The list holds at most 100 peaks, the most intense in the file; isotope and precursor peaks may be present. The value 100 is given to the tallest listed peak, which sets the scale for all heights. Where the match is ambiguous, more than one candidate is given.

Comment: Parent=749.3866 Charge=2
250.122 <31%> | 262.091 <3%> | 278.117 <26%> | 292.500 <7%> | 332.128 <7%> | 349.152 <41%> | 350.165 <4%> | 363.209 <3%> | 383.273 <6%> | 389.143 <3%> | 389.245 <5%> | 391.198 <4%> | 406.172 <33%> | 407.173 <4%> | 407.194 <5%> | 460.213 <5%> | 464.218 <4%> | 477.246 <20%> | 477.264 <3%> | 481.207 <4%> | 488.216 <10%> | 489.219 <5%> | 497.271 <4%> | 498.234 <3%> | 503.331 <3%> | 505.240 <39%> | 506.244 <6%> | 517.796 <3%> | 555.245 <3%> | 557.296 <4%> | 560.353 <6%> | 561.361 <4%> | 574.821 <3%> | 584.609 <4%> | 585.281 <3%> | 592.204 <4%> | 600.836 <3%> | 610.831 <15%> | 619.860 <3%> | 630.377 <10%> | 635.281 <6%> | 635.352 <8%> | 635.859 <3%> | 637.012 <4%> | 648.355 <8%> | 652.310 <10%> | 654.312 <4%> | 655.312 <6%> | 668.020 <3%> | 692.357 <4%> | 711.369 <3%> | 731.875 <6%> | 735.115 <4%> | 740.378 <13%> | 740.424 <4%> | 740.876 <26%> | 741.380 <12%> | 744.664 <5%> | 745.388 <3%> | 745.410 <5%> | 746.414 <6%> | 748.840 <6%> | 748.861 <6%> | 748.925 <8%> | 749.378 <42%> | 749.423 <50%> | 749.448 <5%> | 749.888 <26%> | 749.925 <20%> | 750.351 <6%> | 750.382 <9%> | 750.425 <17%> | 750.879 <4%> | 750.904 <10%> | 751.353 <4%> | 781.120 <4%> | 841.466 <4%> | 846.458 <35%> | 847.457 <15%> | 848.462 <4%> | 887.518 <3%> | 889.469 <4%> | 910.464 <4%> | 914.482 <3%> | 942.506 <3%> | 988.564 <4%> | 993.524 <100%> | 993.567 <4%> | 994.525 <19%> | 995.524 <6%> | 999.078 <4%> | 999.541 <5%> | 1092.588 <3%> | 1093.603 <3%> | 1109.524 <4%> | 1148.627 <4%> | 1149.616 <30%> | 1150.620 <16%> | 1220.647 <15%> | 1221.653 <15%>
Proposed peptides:
1. NYAGVFTDAGLT[Formyl]LK, probability 90%
Mods: formylation on T12 | Formula: C68H104N16O22 | Calculated monoisotopic mass: 1496.7511 Da | Error: +5.0 ppm | Matched intensity: 63% | Backbone bonds with an ion: 9 of 13 | From protein: Complement C3 (C3, Q2UVX4) | Location: 632-645 | Species: Bos taurus | Residues whose order the peaks leave open: A9-L11, T12-K14
Peak identities:
389.25	y3
630.38	y6
745.41	y7
846.46	y8
993.52	y9
497.27	y9^2
1092.59	y10
1149.62	y11
1220.65	y12
610.83	y12^2
692.36	y13^2
278.12	b2
349.15	b3
406.17	b4
505.24	b5
652.31	b6
1109.52	b11
332.13	b3-NH3
389.14	b4-NH3
488.22	b5-NH3
635.28	b6-NH3
250.12	a2
477.25	a5
740.38	prec-H2O^2
740.88	prec-NH3^2
749.38	prec^2
391.20	int(YAGV)
407.17	b4 iso1
489.22	b5-NH3 iso1
506.24	b5 iso1
741.38	prec-NH3^2 iso1
847.46	y8 iso1
848.46	y8 iso2
994.53	y9 iso1
995.52	y9 iso2
1150.62	y11 iso1
1221.65	y12 iso1

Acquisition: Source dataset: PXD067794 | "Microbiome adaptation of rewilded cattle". This sample is of Bos taurus origin. Conditions of this sample: material: feces; setting: rewilded free-ranging herd, forest and coastal foraging; extract: microbial cell protein, in-gel tryptic digest. The protease used was trypsin. Instrument for these spectra: timsTOF Pro.